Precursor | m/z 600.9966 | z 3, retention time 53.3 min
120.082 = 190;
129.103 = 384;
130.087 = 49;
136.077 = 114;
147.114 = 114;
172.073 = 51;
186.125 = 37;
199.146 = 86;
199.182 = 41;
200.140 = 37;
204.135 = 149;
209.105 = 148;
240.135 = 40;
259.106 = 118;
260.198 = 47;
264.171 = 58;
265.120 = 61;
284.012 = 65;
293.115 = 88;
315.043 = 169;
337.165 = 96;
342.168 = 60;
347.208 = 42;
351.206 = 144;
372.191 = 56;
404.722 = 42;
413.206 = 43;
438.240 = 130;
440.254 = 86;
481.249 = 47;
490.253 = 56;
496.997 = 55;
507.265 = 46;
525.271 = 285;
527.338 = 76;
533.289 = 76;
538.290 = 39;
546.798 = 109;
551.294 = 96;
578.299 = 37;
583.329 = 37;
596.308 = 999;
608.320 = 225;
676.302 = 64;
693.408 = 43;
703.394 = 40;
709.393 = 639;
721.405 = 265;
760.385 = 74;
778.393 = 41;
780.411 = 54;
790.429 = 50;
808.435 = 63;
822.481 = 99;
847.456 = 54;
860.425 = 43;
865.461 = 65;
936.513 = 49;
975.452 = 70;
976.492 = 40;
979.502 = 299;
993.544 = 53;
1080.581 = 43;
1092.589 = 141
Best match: AHQTLGLSGNLIASSFGK - confident
Modifications: none
Monoisotopic mass: 1799.9530 Da
Bond coverage: 15 of 17
From protein: 4'-phosphopantetheine phosphatase (PANK4, Q9NVE7)
Location: 261-278
Annotated peaks: 120.082 (imm F) | 129.103 (y1-18) | 130.087 (y1-17) | 147.114 (y1) | 172.073 (internal GN) | 186.125 (y2-18) | 204.135 (y2) | 209.105 (b2) | 259.106 (internal SGN) | 337.165 (b3) | 351.206 (y3) | 372.191 (internal LSGN) | 404.722 (b8^2) | 438.240 (y4) | 481.249 (b10-18^2) | 490.253 (b10^2) | 507.265 (y5-18) | 525.271 (y5) | 533.289 (b5-18) | 546.798 (b11^2) | 551.294 (b5) | 578.299 (y6-18) | 596.308 (y6) | 608.320 (b6) | 693.408 (a7) | 703.394 (b7-18) | 709.393 (y7) | 721.405 (b7) | 790.429 (b8-18) | 808.435 (b8) | 822.481 (y8) | 847.456 (b9-18) | 865.461 (b9) | 979.502 (b10) | 993.544 (y10) | 1080.581 (y11) | 1092.589 (b11)

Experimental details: Taxon: Homo sapiens. Ions fragmented via HCD.